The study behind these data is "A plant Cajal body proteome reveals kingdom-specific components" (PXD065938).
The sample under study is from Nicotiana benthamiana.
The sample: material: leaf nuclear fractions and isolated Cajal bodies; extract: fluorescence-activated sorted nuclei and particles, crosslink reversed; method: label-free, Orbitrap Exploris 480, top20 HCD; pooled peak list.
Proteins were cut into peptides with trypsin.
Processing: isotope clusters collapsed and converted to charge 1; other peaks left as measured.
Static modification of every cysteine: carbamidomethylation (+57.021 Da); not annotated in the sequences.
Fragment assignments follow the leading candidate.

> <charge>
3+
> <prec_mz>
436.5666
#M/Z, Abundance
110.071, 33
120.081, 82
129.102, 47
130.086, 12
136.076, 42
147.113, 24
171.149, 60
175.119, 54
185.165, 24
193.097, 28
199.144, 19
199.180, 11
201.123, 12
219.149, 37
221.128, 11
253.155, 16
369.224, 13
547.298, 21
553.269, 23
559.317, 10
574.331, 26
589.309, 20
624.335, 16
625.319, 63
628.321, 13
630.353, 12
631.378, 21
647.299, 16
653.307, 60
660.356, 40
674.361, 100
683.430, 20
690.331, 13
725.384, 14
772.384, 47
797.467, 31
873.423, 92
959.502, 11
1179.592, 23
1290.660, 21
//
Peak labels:
| m/z | ion |
|---|---|
| 175.119 | y1 |
| 553.269 | y5 |
| 690.331 | y6 |
| 959.502 | y9 |
| 1179.592 | y11 |
| 110.071 | imm H |
| 120.081 | imm F |
| 136.076 | imm Y |
Possible sequences:
#1 KGYVGIHSSGFR | 0.90
Monoisotopic mass: 1306.6782 Da; Error: -0.2 ppm; Cleavages seen: 5 of 11; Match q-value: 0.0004; Stretches of unproven order: G2-Y3, V4-I6, S8-F11